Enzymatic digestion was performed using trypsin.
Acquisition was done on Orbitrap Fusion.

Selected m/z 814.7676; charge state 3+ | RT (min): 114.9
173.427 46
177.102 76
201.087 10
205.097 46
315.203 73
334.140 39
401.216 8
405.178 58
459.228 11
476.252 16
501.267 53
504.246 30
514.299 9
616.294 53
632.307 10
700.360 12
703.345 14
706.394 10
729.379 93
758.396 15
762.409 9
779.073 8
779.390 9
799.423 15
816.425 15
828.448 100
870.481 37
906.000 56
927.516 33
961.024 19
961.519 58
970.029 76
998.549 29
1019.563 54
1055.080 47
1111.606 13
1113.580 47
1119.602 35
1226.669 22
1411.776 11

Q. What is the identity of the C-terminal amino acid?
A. Residue: lysine (K).

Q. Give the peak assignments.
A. [(177.102, "a(2)+"), (201.087, "int EA"), (205.097, "b(2)+"), (315.203, "y(3)+"), (334.140, "b(3)+"), (401.216, "int SQGK"), (405.178, "b(4)+"), (476.252, "a(5)+"), (501.267, "y(5)+"), (504.246, "b(5)+"), (616.294, "y(6)+"), (632.307, "b(6)+"), (703.345, "b(7)+"), (706.394, "y(14)++"), (729.379, "y(7)+"), (758.396, "b(15)++"), (799.423, "b(16)-NH3++"), (816.425, "b(8)+"), (828.448, "y(8)+"), (870.481, "y(17)++"), (906.000, "y(18)++"), (927.516, "y(9)+"), (961.024, "y(19)-H2O++"), (961.519, "y(19)-NH3++"), (970.029, "y(19)++"), (998.549, "y(10)+"), (1019.563, "y(20)++"), (1055.080, "y(21)++"), (1113.580, "y(11)+"), (1119.602, "y(22)++"), (1226.669, "y(12)+"), (1411.776, "y(14)+")]

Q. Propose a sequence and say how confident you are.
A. GFEAVQALSQGKIDAVVIDGEPAK [99%]

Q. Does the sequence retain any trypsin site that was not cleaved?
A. Yes: after K12 (1 in all).

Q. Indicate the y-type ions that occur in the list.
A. y3, y5, y6, y7, y8, y9, y10, y11, y12, y14, y17, y18, y19, y20, y21 and y22.

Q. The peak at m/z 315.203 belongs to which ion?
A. m/z 315.203 is identified as y(3)+, representing the last 3 residues (PAK), charge 1+.

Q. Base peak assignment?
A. At m/z 828.448 the ion is y(8)+, which denotes the last 8 residues (VIDGEPAK), charge 1+.